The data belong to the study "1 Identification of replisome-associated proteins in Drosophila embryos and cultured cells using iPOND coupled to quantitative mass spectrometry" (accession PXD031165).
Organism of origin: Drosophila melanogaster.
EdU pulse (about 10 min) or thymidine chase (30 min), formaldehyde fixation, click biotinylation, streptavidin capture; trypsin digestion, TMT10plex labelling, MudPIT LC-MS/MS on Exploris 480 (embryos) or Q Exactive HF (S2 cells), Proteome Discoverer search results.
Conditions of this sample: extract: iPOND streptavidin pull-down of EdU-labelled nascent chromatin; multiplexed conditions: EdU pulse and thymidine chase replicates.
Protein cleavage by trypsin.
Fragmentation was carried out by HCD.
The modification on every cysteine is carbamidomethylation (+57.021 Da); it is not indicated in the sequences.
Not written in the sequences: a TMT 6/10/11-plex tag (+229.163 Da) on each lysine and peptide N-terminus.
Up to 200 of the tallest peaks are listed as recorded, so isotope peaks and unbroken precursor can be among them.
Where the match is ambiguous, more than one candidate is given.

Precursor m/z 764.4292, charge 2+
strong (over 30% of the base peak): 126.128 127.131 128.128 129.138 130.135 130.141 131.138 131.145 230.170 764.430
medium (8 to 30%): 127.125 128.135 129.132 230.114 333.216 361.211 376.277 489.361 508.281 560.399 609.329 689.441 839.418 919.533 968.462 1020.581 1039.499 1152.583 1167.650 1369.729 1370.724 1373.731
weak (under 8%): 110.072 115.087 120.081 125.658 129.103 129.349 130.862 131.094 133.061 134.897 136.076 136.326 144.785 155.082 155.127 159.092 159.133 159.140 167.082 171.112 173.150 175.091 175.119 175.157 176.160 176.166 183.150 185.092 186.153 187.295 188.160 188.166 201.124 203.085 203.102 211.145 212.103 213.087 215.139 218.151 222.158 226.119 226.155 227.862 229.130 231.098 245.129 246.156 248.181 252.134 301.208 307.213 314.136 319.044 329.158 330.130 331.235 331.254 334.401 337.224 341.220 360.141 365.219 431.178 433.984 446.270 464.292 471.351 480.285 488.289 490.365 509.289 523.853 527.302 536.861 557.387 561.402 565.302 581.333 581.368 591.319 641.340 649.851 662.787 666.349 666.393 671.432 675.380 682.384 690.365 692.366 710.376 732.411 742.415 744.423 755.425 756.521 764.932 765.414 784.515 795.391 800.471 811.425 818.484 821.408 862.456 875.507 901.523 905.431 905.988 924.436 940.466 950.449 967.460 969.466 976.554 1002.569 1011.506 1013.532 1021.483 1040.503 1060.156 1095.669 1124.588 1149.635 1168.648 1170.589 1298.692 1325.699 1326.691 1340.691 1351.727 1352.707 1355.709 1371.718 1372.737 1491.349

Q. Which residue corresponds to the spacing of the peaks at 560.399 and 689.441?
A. They sit 129.042 apart, and that matches glutamate (E) (residue mass 129.043).

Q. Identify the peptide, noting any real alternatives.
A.
* MFTTEEALK, probability 0.99

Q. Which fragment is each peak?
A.
  120.081 imm F
  126.128 reporter ion
  127.125 reporter ion
  127.131 reporter ion
  128.128 reporter ion
  128.135 reporter ion
  129.132 reporter ion
  129.138 reporter ion
  130.135 reporter ion
  130.141 reporter ion
  131.138 reporter ion
  131.145 reporter ion
  185.092 int TT-H2O
  203.102 int TT
  213.087 int TE-H2O
  230.170 whole tag
  231.098 int TE
  330.130 int EEA
  333.216 a1
  360.141 int TEE
  361.211 b1
  376.277 y1
  431.178 int TEEA
  471.351 y2-H2O
  480.285 a2
  489.361 y2
  490.365 y2 M+1
  508.281 b2
  509.289 b2 M+1
  560.399 y3
  561.402 y3 M+1
  581.333 a3
  591.319 b3-H2O
  609.329 b3
  671.432 y4-H2O
  682.384 a4
  689.441 y4
  692.366 b4-H2O
  710.376 b4
  755.425 parent-H2O 2+
  764.430 parent 2+
  764.932 parent 2+ M+1
  800.471 y5-H2O
  811.425 a5
  818.484 y5
  821.408 b5-H2O
  839.418 b5
  901.523 y6-H2O
  919.533 y6
  940.466 a6
  950.449 b6-H2O
  968.462 b6
  969.466 b6 M+1
  1002.569 y7-H2O
  1011.506 a7
  1020.581 y7
  1021.483 b7-H2O
  1039.499 b7
  1040.503 b7 M+1
  1124.588 a8
  1149.635 y8-H2O
  1152.583 b8
  1167.650 y8
  1168.648 y8 M+1